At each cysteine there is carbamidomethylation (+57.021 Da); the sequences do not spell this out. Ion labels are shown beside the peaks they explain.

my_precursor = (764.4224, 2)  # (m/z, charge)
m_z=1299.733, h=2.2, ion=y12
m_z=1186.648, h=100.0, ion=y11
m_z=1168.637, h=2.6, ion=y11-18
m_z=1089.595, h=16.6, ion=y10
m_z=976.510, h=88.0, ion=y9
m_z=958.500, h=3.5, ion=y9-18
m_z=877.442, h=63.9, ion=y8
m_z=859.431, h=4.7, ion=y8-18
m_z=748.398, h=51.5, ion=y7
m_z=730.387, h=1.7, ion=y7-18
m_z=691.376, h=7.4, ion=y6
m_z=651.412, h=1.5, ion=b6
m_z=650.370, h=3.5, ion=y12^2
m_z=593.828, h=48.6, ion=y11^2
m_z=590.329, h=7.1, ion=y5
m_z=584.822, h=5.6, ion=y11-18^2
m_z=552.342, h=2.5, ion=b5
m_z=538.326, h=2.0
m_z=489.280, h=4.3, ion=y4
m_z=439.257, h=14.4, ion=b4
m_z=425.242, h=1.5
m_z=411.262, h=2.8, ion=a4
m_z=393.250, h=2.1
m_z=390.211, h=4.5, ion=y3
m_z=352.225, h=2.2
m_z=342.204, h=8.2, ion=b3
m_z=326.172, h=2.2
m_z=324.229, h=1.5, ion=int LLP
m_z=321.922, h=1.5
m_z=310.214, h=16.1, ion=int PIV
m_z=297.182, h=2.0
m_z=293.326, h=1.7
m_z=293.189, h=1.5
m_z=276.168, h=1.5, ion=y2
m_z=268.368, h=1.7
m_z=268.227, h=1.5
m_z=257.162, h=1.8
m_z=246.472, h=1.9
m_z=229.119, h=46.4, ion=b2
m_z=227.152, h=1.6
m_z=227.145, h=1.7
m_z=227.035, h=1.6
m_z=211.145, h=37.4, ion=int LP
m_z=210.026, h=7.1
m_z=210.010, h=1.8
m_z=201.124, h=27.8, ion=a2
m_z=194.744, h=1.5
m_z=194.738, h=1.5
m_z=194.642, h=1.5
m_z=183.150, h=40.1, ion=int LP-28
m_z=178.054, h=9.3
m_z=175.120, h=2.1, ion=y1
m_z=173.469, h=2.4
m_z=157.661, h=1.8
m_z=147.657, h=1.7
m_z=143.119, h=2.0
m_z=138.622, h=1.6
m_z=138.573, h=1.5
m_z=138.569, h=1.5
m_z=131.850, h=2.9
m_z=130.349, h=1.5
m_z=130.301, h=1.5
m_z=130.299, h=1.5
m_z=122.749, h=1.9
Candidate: DLLPIVEGTTVNTR
How sure: 0.99
Formula: C66H114N18O23 | Calculated mass: 1526.8304 Da | Bond coverage: 12 of 13 | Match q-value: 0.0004 | Protein match: ATP-dependent protease ATPase subunit HslU (hslU, Q1PX11) | Organism: Kuenenia stuttgartiensis | Precursor neutral mass: 1526.830 Da

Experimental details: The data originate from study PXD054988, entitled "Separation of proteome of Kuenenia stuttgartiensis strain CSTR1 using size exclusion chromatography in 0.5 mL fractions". Source organism: Candidatus Kuenenia stuttgartensis. Sample details: run type: fraction series; strain: CSTR1; material: cell extract; extract: size exclusion fraction F4 (0.5 mL); fraction: F4. Proteolysis was carried out with trypsin. The peptide ions were fragmented by HCD; the mass spectrometer was Orbitrap Fusion.